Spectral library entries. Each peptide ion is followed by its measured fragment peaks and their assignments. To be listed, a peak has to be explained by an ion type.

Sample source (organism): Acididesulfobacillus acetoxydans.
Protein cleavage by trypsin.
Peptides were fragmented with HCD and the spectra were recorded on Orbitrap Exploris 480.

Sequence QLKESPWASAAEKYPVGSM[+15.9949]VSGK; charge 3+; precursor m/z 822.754
[
129.103: 66 = y1-H2O+,
197.130: 10 = int. PV,
204.136: 9 = y2+,
214.157: 17 = a2+,
224.140: 9 = b2-H2O+,
242.152: 10 = b2+,
291.170: 11 = y3+,
439.231: 12 = y9++,
482.257: 7 = b4-NH3+,
540.779: 8 = b10-H2O++,
584.808: 9 = y11++,
681.332: 11 = y7+,
704.867: 17 = b13-H2O++,
786.403: 16 = b14-H2O++,
786.896: 23 = b14-NH3++,
795.423: 32 = b14++,
799.397: 7 = y16++,
813.448: 30 = y9-CH4SO+,
816.762: 42 = precursor-H2O+++,
817.083: 100 = precursor-NH3+++,
877.450: 74 = y9+,
940.966: 12 = y18++,
941.473: 16 = y18++ isotope,
984.489: 12 = y19++,
1040.516: 33 = y10+,
1049.003: 15 = y20++,
1081.064: 10 = y21-CH4SO++,
1081.545: 15 = b10-NH3+,
1113.059: 19 = y21++,
1152.578: 7 = b11-NH3+,
1281.615: 7 = b12-NH3+,
1298.665: 10 = b12+
]
Match confidence: 0.99

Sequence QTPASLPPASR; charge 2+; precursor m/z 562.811
[
112.087: 5 = immonium R-NH3,
141.103: 8 = int. PA-CO,
158.093: 5 = y1-NH3+,
169.098: 10 = int. PA,
175.120: 20 = y1+,
202.120: 12 = a2+,
212.104: 16 = b2-H2O+,
213.087: 6 = b2-NH3+,
230.115: 15 = b2+,
238.119: 9 = int. PAS-H2O,
256.131: 10 = int. PAS,
430.241: 6 = y4+,
439.249: 5 = y9-H2O++,
448.257: 27 = y9++,
527.296: 97 = y5+,
553.799: 19 = precursor-H2O++,
640.381: 13 = y6+,
727.413: 30 = y7+,
798.453: 12 = y8+,
895.504: 100 = y9+
]
Match confidence: 0.99

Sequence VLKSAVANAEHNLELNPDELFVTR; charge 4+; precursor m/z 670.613
[
102.055: 14 = immonium E,
120.081: 17 = immonium F,
175.120: 12 = y1+,
185.166: 16 = a2+,
213.089: 44 = int. PD,
228.136: 12 = int. NL,
276.168: 15 = y2+,
342.132: 29 = int. PDE,
375.238: 38 = y3+,
479.757: 12 = y8-H2O++,
488.761: 86 = y8++,
522.306: 100 = y4+,
598.391: 11 = b6+,
617.834: 28 = b12++,
635.394: 53 = y5+,
674.375: 31 = b13++,
730.376: 11 = b14-NH3++,
738.897: 89 = b14++,
764.436: 59 = y6+,
795.443: 37 = b15++,
843.960: 14 = b16-NH3++,
852.465: 43 = b16++,
861.459: 10 = y7-H2O+,
879.461: 33 = y7+,
958.495: 15 = b18++,
976.521: 66 = y8+
]
Match confidence: 0.99